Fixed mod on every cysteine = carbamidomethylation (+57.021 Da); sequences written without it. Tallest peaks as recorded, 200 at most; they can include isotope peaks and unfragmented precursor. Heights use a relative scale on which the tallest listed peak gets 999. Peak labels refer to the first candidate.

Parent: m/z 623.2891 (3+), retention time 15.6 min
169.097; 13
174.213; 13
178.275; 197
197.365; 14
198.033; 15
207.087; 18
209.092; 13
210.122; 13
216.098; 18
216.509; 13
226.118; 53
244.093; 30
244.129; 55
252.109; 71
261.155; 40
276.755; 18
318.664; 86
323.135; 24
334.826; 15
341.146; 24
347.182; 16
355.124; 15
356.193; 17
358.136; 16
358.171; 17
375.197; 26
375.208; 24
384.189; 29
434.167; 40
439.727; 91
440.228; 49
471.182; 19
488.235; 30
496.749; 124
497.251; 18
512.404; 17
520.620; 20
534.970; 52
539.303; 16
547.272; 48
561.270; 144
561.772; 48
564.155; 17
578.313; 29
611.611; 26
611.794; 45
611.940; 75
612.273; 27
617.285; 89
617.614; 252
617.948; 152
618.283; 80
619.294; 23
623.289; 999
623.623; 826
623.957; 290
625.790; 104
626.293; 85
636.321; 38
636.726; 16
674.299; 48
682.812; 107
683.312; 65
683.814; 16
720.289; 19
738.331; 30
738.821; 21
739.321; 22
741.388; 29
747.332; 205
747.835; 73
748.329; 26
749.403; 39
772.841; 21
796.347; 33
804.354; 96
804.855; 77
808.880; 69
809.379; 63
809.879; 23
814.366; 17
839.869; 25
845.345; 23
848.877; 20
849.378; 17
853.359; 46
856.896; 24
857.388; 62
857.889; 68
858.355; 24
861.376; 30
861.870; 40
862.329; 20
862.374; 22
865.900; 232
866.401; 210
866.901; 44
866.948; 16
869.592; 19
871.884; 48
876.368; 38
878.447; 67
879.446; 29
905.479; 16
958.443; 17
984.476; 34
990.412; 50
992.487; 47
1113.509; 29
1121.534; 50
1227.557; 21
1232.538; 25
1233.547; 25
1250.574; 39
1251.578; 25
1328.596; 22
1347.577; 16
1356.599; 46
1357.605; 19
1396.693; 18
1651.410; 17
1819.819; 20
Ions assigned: 261.155 is y(2), 375.197 is y(3), 747.332 is y(6), 876.368 is y(7), 990.412 is y(8), 1232.538 is y(10), 1347.577 is y(11), 808.880 is y(13)++, 865.900 is y(14)++, 252.109 is b(2), 636.321 is b(5), 318.664 is b(5)++, 749.403 is b(6), 375.208 is b(6)++, 878.447 is b(7), 439.727 is b(7)++, 992.487 is b(8), 496.749 is b(8)++, 1121.534 is b(9), 561.270 is b(9)++, 1250.574 is b(10), 625.790 is b(10)++, 682.812 is b(11)++, 804.354 is b(13)++, 861.376 is b(14)++, 244.129 is y(2)-NH3, 358.171 is y(3)-NH3, 858.355 is y(7)-H2O, 856.896 is y(14)-H2O++, 857.388 is y(14)-NH3++, 347.182 is b(3)-H2O, 619.294 is b(5)-NH3, 488.235 is b(8)-NH3++, 738.331 is b(12)-H2O++, 738.821 is b(12)-NH3++, 617.285 is parent-H2O+++, 617.614 is parent-NH3+++, 623.289 is parent+++, 216.098 is internal EN-CO, 244.093 is internal EN, 358.136 is internal NEN, 440.228 is b(7)++ iso1, 497.251 is b(8)++ iso1, 561.772 is b(9)++ iso1, 617.948 is parent-NH3+++ iso1, 618.283 is parent-NH3+++ iso2, 623.623 is parent+++ iso1, 623.957 is parent+++ iso2, 626.293 is b(10)++ iso1, 683.312 is b(11)++ iso1, 683.814 is b(11)++ iso2, 739.321 is b(12)-NH3++ iso1, 748.329 is y(6) iso1, 804.855 is b(13)++ iso1, 809.379 is y(13)++ iso1, 809.879 is y(13)++ iso2, 857.889 is y(14)-NH3++ iso1, 861.870 is b(14)++ iso1, 862.374 is b(14)++ iso2, 866.401 is y(14)++ iso1, 866.901 is y(14)++ iso2, 879.446 is b(7) iso1, 1233.547 is y(10) iso1, 1251.578 is b(10) iso1
Ranked matches:
* HNLRDLENEENENNK [0.99]
Molecular formula: C74H118N26O31
Calculated mass: 1866.8456 Da
Precursor mass error: -0.1 ppm
Intensity explained: 78%
Backbone bonds with an ion: 13 of 14
Protein match: DNA replication licensing factor MCM6 (MCM6, P53091)
Location: 982-996
Protein's organism: Saccharomyces cerevisiae
Neutral mass: 1866.845 Da

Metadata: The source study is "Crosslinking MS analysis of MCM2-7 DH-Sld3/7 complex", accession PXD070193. The sample was prepared from Saccharomyces cerevisiae. The sample: run type: fraction series; material: purified MCM2-7 double hexamer-Sld3/Sld7 protein complex; treatment: BS3 crosslinking; dose: 5 mM BS3; extract: tryptic peptides, size exclusion enriched crosslinked peptides; fraction: SEC fraction 9. The sample was digested using trypsin. Measurements were performed with Orbitrap Fusion Lumos as the instrument.